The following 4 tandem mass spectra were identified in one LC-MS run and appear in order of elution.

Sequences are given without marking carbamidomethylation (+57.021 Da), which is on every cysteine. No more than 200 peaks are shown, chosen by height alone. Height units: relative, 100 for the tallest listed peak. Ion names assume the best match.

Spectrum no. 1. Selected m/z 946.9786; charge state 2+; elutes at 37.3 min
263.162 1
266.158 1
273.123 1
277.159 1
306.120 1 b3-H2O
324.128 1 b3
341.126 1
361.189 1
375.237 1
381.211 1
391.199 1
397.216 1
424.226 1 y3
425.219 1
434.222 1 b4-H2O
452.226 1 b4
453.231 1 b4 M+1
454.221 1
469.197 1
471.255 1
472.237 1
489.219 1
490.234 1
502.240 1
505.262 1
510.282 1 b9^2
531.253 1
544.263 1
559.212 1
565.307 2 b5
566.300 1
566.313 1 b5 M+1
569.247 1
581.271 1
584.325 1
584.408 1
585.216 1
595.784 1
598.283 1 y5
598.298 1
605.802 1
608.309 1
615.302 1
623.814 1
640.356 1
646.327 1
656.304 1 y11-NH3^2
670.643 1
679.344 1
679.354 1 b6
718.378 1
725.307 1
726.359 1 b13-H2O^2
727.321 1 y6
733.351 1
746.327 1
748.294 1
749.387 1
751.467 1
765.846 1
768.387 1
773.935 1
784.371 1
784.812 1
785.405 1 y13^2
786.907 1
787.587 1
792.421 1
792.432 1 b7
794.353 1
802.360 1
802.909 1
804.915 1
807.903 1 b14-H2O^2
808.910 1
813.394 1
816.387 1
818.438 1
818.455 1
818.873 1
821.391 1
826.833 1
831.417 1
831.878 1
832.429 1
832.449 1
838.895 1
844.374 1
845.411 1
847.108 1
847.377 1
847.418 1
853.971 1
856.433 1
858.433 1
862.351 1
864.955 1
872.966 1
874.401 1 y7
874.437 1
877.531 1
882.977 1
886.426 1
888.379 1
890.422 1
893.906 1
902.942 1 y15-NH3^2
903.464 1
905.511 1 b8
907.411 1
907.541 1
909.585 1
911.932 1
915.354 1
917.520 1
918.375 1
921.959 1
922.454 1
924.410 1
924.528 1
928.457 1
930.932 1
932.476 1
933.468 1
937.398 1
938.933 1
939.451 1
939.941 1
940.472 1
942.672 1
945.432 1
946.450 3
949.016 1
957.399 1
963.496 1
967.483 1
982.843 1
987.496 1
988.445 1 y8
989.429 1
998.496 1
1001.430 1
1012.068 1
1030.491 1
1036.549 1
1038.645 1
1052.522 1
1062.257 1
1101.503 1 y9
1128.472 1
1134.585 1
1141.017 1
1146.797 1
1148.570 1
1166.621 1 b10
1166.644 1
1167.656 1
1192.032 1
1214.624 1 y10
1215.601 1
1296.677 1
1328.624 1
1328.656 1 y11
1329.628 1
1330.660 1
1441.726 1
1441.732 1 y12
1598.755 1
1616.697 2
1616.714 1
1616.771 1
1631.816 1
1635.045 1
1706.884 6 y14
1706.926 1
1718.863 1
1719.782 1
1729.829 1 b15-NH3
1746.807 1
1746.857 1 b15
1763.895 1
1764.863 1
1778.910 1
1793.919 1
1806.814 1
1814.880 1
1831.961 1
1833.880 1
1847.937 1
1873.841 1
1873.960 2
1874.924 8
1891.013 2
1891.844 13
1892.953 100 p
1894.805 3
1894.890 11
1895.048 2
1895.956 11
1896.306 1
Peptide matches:
* ADHKLNLLNFESSYNK	0.90
Modified residues: none; Elemental formula: C84H129N23O27; Calculated monoisotopic mass: 1891.9428 Da; Mass error: -0.1 ppm; Explained intensity: 51%

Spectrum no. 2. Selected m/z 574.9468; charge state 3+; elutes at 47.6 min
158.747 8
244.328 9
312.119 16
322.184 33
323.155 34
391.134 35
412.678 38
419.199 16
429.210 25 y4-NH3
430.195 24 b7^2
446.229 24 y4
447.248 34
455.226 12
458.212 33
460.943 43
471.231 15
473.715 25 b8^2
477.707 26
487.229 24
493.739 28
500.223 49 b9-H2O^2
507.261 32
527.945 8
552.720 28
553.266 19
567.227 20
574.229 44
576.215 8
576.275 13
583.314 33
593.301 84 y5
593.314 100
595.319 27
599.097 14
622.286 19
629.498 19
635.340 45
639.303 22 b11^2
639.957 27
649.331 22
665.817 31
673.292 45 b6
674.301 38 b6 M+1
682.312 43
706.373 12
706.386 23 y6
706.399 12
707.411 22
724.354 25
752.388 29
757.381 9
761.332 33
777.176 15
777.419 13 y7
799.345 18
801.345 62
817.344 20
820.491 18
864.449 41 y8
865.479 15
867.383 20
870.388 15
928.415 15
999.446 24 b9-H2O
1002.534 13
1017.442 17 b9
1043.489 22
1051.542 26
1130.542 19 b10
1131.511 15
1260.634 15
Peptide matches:
* SSDHFVWSAIFQGNK	0.90
Modified residues: none; Elemental formula: C79H111N21O23; Calculated monoisotopic mass: 1721.8162 Da; Mass error: +1.4 ppm; Explained intensity: 25%

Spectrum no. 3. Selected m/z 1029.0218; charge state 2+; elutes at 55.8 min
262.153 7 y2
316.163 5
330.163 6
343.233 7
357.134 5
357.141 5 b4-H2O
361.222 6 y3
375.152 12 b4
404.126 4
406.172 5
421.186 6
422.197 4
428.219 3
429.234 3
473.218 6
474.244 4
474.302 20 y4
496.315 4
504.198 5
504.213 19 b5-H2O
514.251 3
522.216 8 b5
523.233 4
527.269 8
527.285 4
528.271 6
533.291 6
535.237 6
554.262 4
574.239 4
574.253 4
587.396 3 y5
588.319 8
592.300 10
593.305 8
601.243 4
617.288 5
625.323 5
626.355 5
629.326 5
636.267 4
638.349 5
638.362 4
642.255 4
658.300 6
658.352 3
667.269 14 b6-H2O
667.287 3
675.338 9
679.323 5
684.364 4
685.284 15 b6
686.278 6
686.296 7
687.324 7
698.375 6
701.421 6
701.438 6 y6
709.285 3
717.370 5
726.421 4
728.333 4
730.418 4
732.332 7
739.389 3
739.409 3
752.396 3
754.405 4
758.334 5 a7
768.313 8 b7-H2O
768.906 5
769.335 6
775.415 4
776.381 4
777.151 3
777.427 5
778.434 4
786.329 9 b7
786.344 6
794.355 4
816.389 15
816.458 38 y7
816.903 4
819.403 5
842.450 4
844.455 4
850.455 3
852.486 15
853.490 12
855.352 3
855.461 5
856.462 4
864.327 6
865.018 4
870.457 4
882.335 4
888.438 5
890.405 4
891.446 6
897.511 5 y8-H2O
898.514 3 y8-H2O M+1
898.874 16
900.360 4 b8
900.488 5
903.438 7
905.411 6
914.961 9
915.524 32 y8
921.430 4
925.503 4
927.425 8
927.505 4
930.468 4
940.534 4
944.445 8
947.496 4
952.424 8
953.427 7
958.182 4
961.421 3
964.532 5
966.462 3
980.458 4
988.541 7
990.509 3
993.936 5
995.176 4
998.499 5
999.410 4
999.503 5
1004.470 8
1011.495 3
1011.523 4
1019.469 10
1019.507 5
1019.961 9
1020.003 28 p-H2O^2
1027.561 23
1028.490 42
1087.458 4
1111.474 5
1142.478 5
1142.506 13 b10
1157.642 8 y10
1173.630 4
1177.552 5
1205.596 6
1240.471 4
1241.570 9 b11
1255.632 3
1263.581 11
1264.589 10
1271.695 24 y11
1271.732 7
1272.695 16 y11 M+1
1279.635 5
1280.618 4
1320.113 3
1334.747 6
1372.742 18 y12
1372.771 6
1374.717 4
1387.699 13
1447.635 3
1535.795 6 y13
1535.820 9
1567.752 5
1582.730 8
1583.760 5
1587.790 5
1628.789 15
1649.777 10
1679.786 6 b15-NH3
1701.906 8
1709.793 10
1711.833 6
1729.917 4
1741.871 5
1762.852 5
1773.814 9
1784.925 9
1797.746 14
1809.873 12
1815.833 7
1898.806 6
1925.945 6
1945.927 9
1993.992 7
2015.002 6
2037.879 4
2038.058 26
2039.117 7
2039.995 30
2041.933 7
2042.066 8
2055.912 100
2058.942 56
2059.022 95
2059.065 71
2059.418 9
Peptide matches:
* TGDTFYTNELVDNILVSR	0.99
Modified residues: none; Elemental formula: C90H141N23O32; Calculated monoisotopic mass: 2056.0113 Da; Mass error: +8.6 ppm; Explained intensity: 20%

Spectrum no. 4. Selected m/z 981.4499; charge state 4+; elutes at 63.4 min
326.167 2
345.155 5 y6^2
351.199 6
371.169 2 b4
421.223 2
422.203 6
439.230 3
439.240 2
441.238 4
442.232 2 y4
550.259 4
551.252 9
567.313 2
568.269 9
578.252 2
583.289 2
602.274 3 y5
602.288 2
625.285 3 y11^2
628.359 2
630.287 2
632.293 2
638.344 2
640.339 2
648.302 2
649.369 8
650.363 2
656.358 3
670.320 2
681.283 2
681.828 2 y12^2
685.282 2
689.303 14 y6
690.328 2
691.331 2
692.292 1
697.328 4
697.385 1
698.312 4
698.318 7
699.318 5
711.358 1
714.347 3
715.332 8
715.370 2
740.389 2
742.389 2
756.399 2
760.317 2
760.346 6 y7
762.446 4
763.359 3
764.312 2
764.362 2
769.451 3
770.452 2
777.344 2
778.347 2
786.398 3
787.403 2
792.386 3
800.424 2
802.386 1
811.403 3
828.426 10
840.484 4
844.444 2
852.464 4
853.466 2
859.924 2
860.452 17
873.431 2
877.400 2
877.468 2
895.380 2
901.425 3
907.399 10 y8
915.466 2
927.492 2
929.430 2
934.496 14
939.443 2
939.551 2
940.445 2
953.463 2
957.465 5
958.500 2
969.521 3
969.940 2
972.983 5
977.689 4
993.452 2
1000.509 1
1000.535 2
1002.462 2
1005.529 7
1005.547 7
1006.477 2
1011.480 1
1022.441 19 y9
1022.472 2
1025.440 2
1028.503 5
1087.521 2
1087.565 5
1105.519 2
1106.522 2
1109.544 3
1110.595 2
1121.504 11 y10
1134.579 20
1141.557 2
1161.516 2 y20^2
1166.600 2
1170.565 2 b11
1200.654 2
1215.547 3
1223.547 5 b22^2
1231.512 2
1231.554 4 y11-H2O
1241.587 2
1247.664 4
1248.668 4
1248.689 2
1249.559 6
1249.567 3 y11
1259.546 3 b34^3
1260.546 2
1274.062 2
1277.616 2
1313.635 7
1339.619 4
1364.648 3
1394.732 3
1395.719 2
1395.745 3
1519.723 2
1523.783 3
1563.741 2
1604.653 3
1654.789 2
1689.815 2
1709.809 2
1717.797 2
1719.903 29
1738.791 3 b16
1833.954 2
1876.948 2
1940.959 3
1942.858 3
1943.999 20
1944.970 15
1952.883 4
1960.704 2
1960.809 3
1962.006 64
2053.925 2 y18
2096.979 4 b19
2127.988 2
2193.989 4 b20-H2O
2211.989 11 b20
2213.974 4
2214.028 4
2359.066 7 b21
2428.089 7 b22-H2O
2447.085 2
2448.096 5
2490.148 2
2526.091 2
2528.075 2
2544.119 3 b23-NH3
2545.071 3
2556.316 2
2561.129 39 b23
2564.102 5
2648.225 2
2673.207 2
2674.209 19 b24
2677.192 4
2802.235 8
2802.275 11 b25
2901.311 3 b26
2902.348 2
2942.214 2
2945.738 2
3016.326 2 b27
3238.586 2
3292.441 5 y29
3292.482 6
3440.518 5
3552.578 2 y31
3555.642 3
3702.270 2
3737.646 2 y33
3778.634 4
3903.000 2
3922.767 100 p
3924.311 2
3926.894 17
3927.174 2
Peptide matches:
* ANNALFHSDTVQTMAHMNLDFSDIQVDFASCSAHK	0.90
Modified residues: only the fixed ones; Elemental formula: C167H252N48O56S3; Calculated monoisotopic mass: 3921.7509 Da; Mass error: +5.0 ppm; Explained intensity: 33%
Apparently also in the isolation window: QNPVEFIEAGDIGAAVGFK/2 at m/z 981.50, with b4 439.23, b5 568.27, y7 649.37, y8 762.45, b7 828.43, y10 934.50, b8 957.47, b9 1028.50, y12 1134.58, y13 1247.66, b12 1313.64, y14 1394.73, y15 1523.78, y17 1719.90

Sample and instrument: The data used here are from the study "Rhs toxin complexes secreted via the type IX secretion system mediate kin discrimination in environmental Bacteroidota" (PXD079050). The sample material stems from Chryseobacterium nematophagum. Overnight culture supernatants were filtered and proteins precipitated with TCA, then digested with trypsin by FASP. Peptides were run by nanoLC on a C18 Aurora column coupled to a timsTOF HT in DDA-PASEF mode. Sample conditions: material: culture supernatant (secreted proteins); time: overnight culture; extract: TCA precipitation. Digestion of the proteins employed trypsin. Source instrument: timsTOF HT.